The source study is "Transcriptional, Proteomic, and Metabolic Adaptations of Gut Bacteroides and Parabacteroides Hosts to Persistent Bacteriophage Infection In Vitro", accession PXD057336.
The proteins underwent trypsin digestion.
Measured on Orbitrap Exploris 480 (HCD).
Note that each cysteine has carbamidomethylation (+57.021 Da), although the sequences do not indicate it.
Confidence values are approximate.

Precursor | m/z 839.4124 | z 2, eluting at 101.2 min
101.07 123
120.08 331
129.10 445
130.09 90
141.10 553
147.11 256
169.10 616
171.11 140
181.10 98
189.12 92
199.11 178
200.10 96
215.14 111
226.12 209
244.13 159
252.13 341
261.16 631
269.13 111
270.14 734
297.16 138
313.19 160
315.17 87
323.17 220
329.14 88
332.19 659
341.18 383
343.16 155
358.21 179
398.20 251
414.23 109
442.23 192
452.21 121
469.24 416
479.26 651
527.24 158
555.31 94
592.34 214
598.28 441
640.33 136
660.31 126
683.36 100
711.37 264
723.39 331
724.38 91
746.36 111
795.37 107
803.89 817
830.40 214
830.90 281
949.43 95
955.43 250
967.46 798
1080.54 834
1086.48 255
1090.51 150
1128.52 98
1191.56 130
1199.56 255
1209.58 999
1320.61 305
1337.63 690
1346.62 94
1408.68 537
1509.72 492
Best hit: APTAQEIEDMLFANK, probability 99%
Calculated monoisotopic mass: 1676.8080 Da | Share of listed intensity explained: 89% | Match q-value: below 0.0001 | Order not shown by the fragments: E8-D9
Fragment annotation: 101.07 is immonium Q, 120.08 is immonium F, 129.10 is y1-H2O+, 130.09 is y1-NH3+, 141.10 is a2+, 147.11 is y1+, 169.10 is b2+, 171.11 is PT-CO internal, 181.10 is PT-H2O internal, 199.11 is PT internal, 200.10 is AQ internal, 244.13 is y2-NH3+, 252.13 is b3-H2O+, 261.16 is y2+, 270.14 is b3+, 313.19 is a4+, 315.17 is y3-NH3+, 323.17 is b4-H2O+, 329.14 is AQE internal, 332.19 is y3+, 341.18 is b4+, 398.20 is PTAQ internal, 442.23 is AQEI internal, 452.21 is b5-NH3+, 469.24 is b5+, 479.26 is y4+, 592.34 is y5+, 598.28 is b6+, 640.33 is PTAQEI internal, 660.31 is y11-H2O++, 711.37 is b7+, 723.39 is y6+, 746.36 is y13-H2O++, 795.37 is y14-NH3++, 803.89 is y14++, 830.40 is prec-H2O++, 830.90 is prec-NH3++, 955.43 is b9+, 967.46 is y8+, 1080.54 is y9+, 1086.48 is b10+, 1199.56 is b11+, 1209.58 is y10+, 1320.61 is y11-NH3+, 1337.63 is y11+, 1346.62 is b12+, 1408.68 is y12+, 1509.72 is y13+